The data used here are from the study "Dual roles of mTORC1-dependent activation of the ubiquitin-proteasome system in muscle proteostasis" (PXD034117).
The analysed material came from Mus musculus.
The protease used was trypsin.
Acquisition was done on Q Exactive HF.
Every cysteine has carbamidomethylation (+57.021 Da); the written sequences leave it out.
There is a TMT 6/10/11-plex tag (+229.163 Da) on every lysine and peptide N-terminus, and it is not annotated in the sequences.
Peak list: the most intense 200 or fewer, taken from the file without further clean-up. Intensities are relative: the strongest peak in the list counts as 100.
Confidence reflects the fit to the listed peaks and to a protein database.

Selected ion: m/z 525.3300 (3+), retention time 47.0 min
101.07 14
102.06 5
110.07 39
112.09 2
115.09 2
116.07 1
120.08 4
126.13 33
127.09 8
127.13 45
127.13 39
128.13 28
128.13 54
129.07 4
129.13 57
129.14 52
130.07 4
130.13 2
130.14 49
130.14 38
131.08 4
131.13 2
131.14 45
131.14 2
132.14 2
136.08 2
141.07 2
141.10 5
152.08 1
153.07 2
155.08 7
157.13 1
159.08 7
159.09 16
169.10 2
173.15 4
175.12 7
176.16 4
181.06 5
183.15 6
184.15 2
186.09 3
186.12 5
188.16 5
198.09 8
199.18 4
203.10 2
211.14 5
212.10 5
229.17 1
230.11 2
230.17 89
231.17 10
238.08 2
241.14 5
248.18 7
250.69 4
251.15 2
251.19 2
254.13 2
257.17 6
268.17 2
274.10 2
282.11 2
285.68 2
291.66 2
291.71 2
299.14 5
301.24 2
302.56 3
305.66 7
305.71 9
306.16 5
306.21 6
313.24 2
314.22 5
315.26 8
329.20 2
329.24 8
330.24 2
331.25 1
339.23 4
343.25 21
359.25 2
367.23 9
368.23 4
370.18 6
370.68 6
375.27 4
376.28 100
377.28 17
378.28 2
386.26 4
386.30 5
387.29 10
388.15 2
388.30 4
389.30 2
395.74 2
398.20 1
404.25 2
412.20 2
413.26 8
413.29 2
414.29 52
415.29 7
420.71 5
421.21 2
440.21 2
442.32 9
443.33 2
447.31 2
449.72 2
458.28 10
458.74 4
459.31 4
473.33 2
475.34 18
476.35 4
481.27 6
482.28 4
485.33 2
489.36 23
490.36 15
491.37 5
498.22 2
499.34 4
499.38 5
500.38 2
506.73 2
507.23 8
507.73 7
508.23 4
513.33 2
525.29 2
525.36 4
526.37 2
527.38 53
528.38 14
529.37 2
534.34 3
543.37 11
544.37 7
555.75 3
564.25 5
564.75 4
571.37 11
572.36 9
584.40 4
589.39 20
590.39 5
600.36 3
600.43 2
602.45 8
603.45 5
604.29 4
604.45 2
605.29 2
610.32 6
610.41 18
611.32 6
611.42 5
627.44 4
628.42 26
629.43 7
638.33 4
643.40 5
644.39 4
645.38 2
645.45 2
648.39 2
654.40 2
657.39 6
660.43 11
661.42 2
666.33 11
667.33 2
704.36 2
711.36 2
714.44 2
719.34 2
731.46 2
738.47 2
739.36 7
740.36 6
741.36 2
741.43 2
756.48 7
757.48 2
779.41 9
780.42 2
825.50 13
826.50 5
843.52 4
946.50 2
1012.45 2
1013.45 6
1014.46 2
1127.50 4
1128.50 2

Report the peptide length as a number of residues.
11 residues long.

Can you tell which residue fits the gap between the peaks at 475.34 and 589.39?
The residue matching the gap of 114.05 is asparagine (N), residue mass 114.04.

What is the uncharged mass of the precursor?
Using (m/z − 1.00728) × 3, the mass is 1572.968 Da.

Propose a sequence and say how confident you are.
IALTQSAANVK (prob. 0.99)

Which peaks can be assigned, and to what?
y1 = 376.28, y2 = 475.34, y3 = 589.39, y4 = 660.43, y5 = 731.46, b1 = 343.25, b2 = 414.29, b3 = 527.38, b4 = 628.42, b5 = 756.48, b6 = 843.52, y1-NH3 = 359.25, y3-NH3 = 572.36, y4-NH3 = 643.40, y5-NH3 = 714.44, b4-H2O = 610.41, b5-H2O = 738.47, b6-H2O = 825.50, b6-NH3 = 826.50, a1 = 315.26, a2 = 386.30, a3 = 499.38, a4 = 600.43, internal SAA-H2O = 212.10, internal SAA = 230.11, immonium Q = 101.07, whole tag = 230.17, tag reporter = 126.13, tag reporter = 127.13, tag reporter = 127.13, tag reporter = 128.13, tag reporter = 128.13, tag reporter = 129.13, tag reporter = 129.14, tag reporter = 130.13, tag reporter = 130.14, tag reporter = 130.14, tag reporter = 131.13, tag reporter = 131.14, tag reporter = 131.14, tag reporter iso1 = 132.14, whole tag iso1 = 231.17, y1 iso1 = 377.28, y1 iso2 = 378.28, b2 iso1 = 415.29, y2 iso1 = 476.35, a3 iso1 = 500.38, b3 iso1 = 528.38, y3 iso1 = 590.39, b4-H2O iso1 = 611.42, b4 iso1 = 629.43, y4 iso1 = 661.42
Probable co-eluting peptide: HNEETGDNVGPLIIK [z=4] - b2 = 481.27, y2 = 489.36, y3 = 602.45, b3 = 610.32, b4 = 739.36, b7 = 1012.45